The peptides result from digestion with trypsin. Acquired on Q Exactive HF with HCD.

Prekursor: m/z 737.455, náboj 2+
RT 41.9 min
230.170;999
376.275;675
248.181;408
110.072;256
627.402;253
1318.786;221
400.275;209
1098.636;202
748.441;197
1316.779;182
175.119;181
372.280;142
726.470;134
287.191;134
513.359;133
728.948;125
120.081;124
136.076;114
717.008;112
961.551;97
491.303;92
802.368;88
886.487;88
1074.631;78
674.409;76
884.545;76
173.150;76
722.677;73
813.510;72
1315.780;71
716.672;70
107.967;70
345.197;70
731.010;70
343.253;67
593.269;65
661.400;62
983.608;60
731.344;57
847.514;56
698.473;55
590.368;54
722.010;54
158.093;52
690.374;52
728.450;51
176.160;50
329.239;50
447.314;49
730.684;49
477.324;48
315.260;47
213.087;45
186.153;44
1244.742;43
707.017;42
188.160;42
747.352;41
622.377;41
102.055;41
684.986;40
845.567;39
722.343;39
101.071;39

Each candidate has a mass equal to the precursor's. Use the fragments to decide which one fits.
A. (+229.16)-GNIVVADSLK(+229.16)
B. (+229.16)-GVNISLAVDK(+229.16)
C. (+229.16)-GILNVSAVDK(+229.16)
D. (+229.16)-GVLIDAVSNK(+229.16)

(+229.16)-GILNVSAVDK(+229.16), listed as C. b and y ions matched to peaks: 3 for A, 9 for B, 16 for C and 3 for D.

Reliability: confident, 99%
What each peak is: {"tag ion": 230.170, "b1": 287.191, "a2": 372.280, "y1": 376.275, "b2": 400.275, "y2": 491.303, "b3": 513.359, "y3": 590.368, "b4": 627.402, "a5": 698.473, "b5": 726.470, "prec-18^2+": 728.450, "prec-17^2+": 728.948, "y5": 748.441, "b6": 813.510, "y6": 847.514, "b7": 884.545, "y7": 961.551, "b8": 983.608, "y8": 1074.631, "b9": 1098.636}